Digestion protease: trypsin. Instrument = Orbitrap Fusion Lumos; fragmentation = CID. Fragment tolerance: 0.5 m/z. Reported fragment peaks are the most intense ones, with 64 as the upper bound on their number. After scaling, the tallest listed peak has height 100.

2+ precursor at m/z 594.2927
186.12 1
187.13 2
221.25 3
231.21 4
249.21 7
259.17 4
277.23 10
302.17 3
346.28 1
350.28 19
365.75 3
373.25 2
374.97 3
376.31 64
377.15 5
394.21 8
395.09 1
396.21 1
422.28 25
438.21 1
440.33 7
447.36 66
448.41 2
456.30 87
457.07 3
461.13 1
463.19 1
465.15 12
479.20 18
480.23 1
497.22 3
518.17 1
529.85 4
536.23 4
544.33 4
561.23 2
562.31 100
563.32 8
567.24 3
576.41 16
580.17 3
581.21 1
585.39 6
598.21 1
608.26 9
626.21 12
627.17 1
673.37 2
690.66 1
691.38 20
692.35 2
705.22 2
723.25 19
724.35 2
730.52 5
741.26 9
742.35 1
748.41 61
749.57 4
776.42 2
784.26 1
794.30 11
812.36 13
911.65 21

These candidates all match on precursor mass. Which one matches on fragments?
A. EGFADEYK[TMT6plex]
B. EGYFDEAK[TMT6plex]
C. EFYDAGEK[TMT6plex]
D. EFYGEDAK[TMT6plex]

It's D: EFYGEDAK[TMT6plex].

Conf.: 0.99
Peak annotations: 249.21 (a2), 259.17 (b2-H2O), 277.23 (b2), 376.31 (y1), 377.15 (y1 isotope), 422.28 (b3-H2O), 440.33 (b3), 447.36 (y2), 448.41 (y2 isotope), 456.30 (y6(2+)), 479.20 (b4-H2O), 480.23 (b4-H2O isotope), 497.22 (b4), 529.85 (y7(2+)), 544.33 (y3-H2O), 562.31 (y3), 563.32 (y3 isotope), 585.39 (parent-H2O(2+)), 608.26 (b5-H2O), 626.21 (b5), 627.17 (b5 isotope), 673.37 (y4-H2O), 691.38 (y4), 692.35 (y4 isotope), 723.25 (b6-H2O), 724.35 (b6-H2O isotope), 730.52 (y5-H2O), 741.26 (b6), 742.35 (b6 isotope), 748.41 (y5), 749.57 (y5 isotope), 794.30 (b7-H2O), 812.36 (b7), 911.65 (y6)